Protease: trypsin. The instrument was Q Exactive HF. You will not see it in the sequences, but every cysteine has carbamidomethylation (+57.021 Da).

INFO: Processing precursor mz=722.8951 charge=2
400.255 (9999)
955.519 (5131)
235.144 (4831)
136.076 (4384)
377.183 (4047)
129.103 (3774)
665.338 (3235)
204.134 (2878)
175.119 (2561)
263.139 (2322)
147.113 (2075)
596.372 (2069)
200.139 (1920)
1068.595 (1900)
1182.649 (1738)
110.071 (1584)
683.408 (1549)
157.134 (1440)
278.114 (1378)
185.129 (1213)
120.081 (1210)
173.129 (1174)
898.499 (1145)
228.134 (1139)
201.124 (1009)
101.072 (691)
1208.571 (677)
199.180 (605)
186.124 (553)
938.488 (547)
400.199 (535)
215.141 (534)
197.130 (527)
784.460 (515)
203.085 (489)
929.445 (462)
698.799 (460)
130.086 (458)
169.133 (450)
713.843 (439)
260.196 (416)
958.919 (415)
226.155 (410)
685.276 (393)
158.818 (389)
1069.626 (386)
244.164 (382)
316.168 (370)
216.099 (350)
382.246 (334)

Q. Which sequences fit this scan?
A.
  VYNLGNTSPVPVGK (almost certain, 99%)

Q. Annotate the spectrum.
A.
y(1): 147.11
y(2): 204.13
y(4): 400.26
y(6): 596.37
y(7): 683.41
y(8): 784.46
y(9): 898.50
y(10): 955.52
y(11): 1068.60
y(12): 1182.65
b(2): 263.14
b(3): 377.18
y(1)-H2O: 129.10
y(1)-NH3: 130.09
y(2)-H2O: 186.12
y(4)-H2O: 382.25
y(10)-NH3: 938.49
b(9)-NH3: 929.45
a(2): 235.14
internal PV-CO: 169.13
internal PV: 197.13
internal NL-CO: 200.14
internal NT: 216.10
internal NL: 228.13
internal YN: 278.11
immonium Y: 136.08

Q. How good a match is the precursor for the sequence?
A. The m/z should be 722.8934 in theory, so the error is +2.4 ppm.